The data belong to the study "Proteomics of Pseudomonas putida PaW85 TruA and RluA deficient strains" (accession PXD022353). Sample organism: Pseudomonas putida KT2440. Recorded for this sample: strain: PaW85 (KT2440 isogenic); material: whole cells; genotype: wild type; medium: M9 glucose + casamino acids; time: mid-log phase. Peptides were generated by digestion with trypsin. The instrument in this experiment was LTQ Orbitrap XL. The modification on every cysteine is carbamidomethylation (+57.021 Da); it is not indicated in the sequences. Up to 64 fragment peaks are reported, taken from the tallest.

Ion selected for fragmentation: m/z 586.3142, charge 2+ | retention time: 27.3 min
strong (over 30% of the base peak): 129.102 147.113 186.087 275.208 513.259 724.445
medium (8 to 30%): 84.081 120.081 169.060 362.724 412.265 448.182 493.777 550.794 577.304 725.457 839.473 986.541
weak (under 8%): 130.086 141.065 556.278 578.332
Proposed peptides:
1) ANFDPSKHKK 0.99
Modified residues: none
Formula: C52H82N16O15
Monoisotopic mass: 1170.6146 Da
Precursor error: -0.6 ppm
Share of listed intensity explained: 93%
Organism: Pseudomonas putida
Fragment matches: 84.081 (imm(K-NH3)), 120.081 (imm(F)), 129.102 (y1-H2O), 130.086 (y1-NH3), 147.113 (y1), 169.060 (b2-NH3), 186.087 (b2), 275.208 (y2), 362.724 (y6++), 412.265 (y3), 448.182 (b4), 493.777 (y8++), 513.259 (b9++), 550.794 (y9++), 577.304 (precursor-H2O++), 724.445 (y6), 839.473 (y7), 986.541 (y8)